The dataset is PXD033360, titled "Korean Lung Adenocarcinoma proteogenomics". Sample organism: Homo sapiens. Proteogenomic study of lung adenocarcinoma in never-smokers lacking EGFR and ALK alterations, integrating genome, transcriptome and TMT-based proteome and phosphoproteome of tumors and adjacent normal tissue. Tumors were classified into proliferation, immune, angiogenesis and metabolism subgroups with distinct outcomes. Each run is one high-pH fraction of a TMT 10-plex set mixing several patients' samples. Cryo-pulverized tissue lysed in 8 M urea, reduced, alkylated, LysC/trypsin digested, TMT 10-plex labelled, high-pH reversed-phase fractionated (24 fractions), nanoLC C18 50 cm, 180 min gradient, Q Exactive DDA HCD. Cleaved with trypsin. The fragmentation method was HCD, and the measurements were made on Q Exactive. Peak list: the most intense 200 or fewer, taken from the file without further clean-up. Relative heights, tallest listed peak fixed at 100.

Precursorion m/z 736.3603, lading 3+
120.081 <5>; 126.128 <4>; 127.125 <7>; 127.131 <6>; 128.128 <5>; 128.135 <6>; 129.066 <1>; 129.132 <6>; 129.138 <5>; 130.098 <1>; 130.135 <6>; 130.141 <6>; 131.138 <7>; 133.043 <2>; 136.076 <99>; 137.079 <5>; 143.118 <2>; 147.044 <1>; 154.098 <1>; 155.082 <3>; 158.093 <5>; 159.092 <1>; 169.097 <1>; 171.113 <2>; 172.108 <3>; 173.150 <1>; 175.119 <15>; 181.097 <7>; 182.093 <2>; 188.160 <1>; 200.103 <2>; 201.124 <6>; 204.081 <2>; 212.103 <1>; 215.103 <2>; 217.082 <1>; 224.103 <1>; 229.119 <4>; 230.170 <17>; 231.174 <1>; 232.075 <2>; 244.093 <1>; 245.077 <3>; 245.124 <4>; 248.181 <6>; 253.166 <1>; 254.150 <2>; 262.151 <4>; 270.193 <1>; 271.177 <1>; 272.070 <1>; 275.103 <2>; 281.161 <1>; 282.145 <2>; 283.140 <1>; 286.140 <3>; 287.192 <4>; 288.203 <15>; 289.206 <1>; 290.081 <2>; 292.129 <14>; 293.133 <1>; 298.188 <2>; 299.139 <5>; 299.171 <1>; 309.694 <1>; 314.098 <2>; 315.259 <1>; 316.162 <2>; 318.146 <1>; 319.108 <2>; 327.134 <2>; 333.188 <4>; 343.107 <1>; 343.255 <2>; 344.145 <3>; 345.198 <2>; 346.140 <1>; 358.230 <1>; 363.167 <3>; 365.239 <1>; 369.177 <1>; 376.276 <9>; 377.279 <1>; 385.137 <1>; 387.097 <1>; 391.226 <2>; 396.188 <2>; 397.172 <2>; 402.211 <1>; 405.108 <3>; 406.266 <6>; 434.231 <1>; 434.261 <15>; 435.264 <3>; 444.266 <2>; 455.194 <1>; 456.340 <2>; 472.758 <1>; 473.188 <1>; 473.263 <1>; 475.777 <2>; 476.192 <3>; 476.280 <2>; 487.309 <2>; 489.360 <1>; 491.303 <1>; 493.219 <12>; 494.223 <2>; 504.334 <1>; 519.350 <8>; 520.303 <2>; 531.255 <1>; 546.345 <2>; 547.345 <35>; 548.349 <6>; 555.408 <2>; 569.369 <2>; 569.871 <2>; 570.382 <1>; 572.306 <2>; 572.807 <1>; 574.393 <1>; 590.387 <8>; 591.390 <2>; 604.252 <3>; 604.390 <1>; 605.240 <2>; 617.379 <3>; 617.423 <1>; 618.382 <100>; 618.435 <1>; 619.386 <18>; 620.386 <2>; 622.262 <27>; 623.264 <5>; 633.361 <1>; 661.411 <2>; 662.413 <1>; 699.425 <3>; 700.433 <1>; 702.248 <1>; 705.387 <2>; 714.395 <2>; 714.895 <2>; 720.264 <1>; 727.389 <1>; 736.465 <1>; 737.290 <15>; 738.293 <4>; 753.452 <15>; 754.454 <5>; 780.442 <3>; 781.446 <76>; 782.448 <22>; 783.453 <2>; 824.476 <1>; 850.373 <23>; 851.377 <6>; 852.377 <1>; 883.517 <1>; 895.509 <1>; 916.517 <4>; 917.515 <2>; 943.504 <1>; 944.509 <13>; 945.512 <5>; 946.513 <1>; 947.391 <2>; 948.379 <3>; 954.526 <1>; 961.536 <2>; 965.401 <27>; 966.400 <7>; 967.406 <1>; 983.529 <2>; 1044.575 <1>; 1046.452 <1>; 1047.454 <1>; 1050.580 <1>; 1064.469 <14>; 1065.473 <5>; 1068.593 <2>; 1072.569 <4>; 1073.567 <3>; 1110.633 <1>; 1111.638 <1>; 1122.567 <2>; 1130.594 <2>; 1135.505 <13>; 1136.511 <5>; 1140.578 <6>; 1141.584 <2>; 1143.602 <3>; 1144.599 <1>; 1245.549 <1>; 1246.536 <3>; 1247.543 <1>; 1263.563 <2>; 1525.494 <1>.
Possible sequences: {"(tmt)-GFLAYYQAVDLDEC(cam)ASR": "high"}
Modified residues: a TMT 6/10/11-plex tag on the N-terminus and carbamidomethylation on C14; Calculated monoisotopic mass: 2206.0568 Da; Explained intensity: 82%; Bonds covered: 15 of 16; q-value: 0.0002; From protein: Complement C1r subcomponent (C1R, P00736); Precursor neutral mass: 2206.059 Da
Peak annotations: 175.119: y1; 262.151: y2; 333.188: y3; 493.219: y4; 622.262: y5; 850.373: y7; 965.401: y8; 1064.469: y9; 1135.505: y10; 1263.563: y11; 287.192: b1; 434.261: b2; 547.345: b3; 618.382: b4; 781.446: b5; 944.509: b6; 1072.569: b7; 1143.602: b8; 158.093: y1-NH3; 245.124: y2-NH3; 316.162: y3-NH3; 476.192: y4-NH3; 604.252: y5-H2O; 605.240: y5-NH3; 720.264: y6-NH3; 947.391: y8-H2O; 948.379: y8-NH3; 1046.452: y9-H2O; 1245.549: y11-H2O; 1246.536: y11-NH3; 406.266: a2; 519.350: a3; 590.387: a4; 753.452: a5; 916.517: a6; 1044.575: a7; 143.118: internal AV-CO; 171.113: internal AV; 172.108: internal QA-CO; 200.103: internal QA; 201.124: internal DL-CO; 204.081: internal C(cam)A-CO; 215.103: internal VD; 217.082: internal DE-CO; 229.119: internal DL; 232.075: internal C(cam)A; 245.077: internal DE; 272.070: internal EC(cam)-H2O; 286.140: internal AVD; 290.081: internal EC(cam); 292.129: internal YQ; 299.139: internal YY-CO; 299.171: internal QAV; 319.108: internal C(cam)AS; 327.134: internal YY; 344.145: internal DLD; 363.167: internal YQA; 387.097: internal DEC(cam)-H2O; 405.108: internal DEC(cam); 455.194: internal YYQ; 473.188: internal DLDE; 120.081: imm F; 133.043: imm C(cam); 136.076: imm Y; 230.170: cleaved tag; 126.128: tag reporter; 127.125: tag reporter; 127.131: tag reporter; 128.128: tag reporter; 128.135: tag reporter; 129.132: tag reporter; 129.138: tag reporter; 130.135: tag reporter; 130.141: tag reporter; 131.138: tag reporter; 137.079: imm Y+i; 231.174: cleaved tag+i; 293.133: internal YQ+i; 435.264: b2+i; 494.223: y4+i; 548.349: b3+i; 591.390: a4+i; 619.386: b4+i; 620.386: b4+2i; 623.264: y5+i; 754.454: a5+i; 782.448: b5+i; 783.453: b5+2i; 851.377: y7+i; 852.377: y7+2i; 917.515: a6+i; 945.512: b6+i; 946.513: b6+2i; 966.400: y8+i; 967.406: y8+2i; 1047.454: y9-H2O+i; 1065.473: y9+i; 1073.567: b7+i; 1136.511: y10+i; 1144.599: b8+i; 1247.543: y11-NH3+i